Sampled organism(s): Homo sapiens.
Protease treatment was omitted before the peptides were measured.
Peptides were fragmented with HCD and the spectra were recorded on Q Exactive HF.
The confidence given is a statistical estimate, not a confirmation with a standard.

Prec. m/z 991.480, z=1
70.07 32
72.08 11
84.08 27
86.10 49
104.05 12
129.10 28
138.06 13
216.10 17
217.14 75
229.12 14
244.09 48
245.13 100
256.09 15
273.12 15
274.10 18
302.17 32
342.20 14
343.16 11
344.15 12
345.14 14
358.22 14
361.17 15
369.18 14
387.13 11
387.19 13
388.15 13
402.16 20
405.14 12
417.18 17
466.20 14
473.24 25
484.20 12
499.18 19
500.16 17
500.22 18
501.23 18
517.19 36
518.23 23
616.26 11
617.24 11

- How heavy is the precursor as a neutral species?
  The calculation (m/z − 1.00728) × 1 returns 990.473 Da.

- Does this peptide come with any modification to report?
  Nope.

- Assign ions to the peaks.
  72.08 -> imm(V), 86.10 -> imm(L/I), 104.05 -> imm(M), 217.14 -> a2, 229.12 -> y2-H2O, 245.13 -> b2, 256.09 -> int(DGT-H2O), 273.12 -> int(GTN), 274.10 -> int(DGT), 342.20 -> int(LID), 343.16 -> y3-H2O, 345.14 -> int(TNE), 358.22 -> b3, 361.17 -> y3, 387.19 -> int(IDGT), 388.15 -> int(DGTN), 402.16 -> int(GTNE), 473.24 -> b4, 501.23 -> y5-H2O, 616.26 -> y6-H2O, 617.24 -> y6-NH3

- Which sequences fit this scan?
  MLIDGTNEV 99%

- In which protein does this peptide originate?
  mRNA-capping enzyme (RNGTT, O60942), residues 302 to 310.

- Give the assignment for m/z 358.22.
  The annotation at m/z 358.22 is b3, which stands for the first 3 residues (MLI), charge 1+.

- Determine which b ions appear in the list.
  b2, b3 and b4.